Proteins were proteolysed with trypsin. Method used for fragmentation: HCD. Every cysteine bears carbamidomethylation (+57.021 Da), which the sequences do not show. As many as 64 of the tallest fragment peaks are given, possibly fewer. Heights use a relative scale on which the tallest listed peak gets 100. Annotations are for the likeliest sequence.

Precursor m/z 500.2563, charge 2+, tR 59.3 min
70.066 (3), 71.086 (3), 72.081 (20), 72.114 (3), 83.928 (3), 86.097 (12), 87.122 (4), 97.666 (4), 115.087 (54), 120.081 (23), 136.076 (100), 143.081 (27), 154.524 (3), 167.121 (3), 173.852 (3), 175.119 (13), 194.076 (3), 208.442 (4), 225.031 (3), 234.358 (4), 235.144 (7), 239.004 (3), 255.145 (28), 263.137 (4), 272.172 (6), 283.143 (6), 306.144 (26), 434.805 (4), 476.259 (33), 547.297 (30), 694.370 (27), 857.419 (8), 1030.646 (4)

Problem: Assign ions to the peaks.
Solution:
175.12	y1 +R
272.17	y2 +P
476.26	y4 +GF
547.30	y5 +A
694.37	y6 +F
857.42	y7 +Y
143.08	b1 +[+43.0058]-V
306.14	b2 +Y
255.15	y2-NH3
115.09	a1
70.07	immonium P
72.08	immonium V
120.08	immonium F
136.08	immonium Y

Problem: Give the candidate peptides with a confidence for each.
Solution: [+43.0058]-VYFAGFPR
ID confidence: 0.99

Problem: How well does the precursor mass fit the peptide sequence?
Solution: m/z (calc) = 500.2560; error = +0.6 ppm.

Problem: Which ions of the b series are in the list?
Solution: b1 and b2.

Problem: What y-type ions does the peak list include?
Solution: y1, y2, y4, y5, y6 and y7.

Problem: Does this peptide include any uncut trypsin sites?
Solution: No, none.